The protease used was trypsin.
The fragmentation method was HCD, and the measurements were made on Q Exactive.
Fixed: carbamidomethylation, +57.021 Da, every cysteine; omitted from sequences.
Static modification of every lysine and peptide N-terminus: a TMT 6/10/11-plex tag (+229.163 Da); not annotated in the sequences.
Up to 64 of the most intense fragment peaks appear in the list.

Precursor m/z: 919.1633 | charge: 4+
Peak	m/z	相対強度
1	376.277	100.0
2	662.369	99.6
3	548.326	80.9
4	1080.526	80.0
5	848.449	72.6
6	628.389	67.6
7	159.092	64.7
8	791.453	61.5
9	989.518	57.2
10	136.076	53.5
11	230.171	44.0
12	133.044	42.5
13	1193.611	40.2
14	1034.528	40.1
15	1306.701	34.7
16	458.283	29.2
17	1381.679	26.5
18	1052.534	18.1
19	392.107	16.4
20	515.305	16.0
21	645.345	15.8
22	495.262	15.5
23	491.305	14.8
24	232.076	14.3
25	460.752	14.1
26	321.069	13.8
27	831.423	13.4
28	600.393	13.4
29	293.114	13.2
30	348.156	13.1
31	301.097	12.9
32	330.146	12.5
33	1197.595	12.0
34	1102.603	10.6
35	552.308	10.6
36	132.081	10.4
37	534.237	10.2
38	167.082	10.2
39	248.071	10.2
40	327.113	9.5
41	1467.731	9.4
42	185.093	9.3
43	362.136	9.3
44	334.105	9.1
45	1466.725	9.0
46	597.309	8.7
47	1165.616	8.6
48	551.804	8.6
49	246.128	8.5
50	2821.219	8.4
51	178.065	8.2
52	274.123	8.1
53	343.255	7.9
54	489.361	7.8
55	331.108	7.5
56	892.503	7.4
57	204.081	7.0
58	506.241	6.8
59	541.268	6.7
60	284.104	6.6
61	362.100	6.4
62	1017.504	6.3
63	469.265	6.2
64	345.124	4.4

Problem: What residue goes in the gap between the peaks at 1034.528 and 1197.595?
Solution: The spacing of 163.067 matches tyrosine (Y), whose residue mass is 163.063.

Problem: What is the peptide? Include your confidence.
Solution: LDGLYECILCACCSTSCPSYWWNGDK
Confidence: 0.99

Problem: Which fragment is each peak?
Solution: 376.277 y1, 491.305 y2, 548.326 y3, 662.369 y4, 848.449 y5, 1034.528 y6, 1197.595 y7, 1381.679 y9, 343.255 b1, 458.283 b2, 515.305 b3, 628.389 b4, 791.453 b5, 1080.526 b7, 1193.611 b8, 1306.701 b9, 1466.725 b10, 645.345 y4-NH3, 831.423 y5-NH3, 1017.504 y6-NH3, 600.393 a4, 1052.534 a7, 1165.616 a8, 167.082 PS-H2O internal, 185.093 PS internal, 204.081 CA-CO internal, 232.076 CA internal, 246.128 CI-CO internal, 248.071 CS internal, 274.123 CI internal, 293.114 YE internal, 321.069 CC internal, 327.113 SCP-H2O internal, 330.146 PSY-H2O internal, 345.124 SCP internal, 348.156 PSY internal, 392.107 CAC internal, 534.237 PSYW internal, 133.044 imm. C(cam), 136.076 imm. Y, 159.092 imm. W, 230.171 intact tag, 1467.731 b10 13C

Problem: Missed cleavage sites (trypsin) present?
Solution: No.

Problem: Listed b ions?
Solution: b1, b2, b3, b4, b5, b7, b8, b9 and b10.

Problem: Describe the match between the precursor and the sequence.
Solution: That is an error of +0.5 ppm, since the calculated m/z is 919.1628.

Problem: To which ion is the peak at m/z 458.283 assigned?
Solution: Assignment for m/z 458.283: b2, i.e. the first 2 residues (LD), charge 1+.